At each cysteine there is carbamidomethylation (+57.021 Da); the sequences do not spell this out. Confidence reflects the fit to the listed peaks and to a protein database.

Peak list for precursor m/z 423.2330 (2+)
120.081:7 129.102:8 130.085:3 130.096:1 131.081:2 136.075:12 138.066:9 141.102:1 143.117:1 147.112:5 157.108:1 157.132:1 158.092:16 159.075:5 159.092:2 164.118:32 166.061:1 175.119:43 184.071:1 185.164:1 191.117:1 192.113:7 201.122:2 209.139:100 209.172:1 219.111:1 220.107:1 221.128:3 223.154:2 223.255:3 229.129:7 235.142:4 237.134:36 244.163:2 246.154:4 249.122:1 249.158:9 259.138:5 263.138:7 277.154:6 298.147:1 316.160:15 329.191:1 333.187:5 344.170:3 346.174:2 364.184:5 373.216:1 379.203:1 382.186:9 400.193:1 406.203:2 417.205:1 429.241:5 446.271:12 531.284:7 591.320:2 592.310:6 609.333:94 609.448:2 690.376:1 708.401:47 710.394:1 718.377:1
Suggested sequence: HVYLSAR
Reliability: 99%
Also possible: none close
Modified residues: none
Molecular formula: C38H60N12O10
Precursor mass error: -4.8 ppm
Intensity explained: 78%
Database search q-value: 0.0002
Order not shown by the fragments: none
Peak labels:
  175.119 y1
  246.154 y2
  333.187 y3
  446.271 y4
  609.333 y5
  708.401 y6
  237.134 b2
  400.193 b3
  157.108 y1-H2O
  158.092 y1-NH3
  229.129 y2-NH3
  316.160 y3-NH3
  429.241 y4-NH3
  591.320 y5-H2O
  592.310 y5-NH3
  382.186 b3-H2O
  209.139 a2
  131.081 int. SA-CO
  159.075 int. SA
  201.122 int. LS
  235.142 int. VY-CO
  249.158 int. YL-CO
  263.138 int. VY
  277.154 int. YL
  346.174 int. YLS-H2O
  364.184 int. YLS
  136.075 imm Y

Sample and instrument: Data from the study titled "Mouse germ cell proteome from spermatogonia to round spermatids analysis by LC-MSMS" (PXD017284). Organism: Mus musculus. Sample conditions: material: male germ cells; fraction: fraction 4. Proteolytic enzyme: trypsin. Instrument: Q Exactive HF (fragmentation by HCD).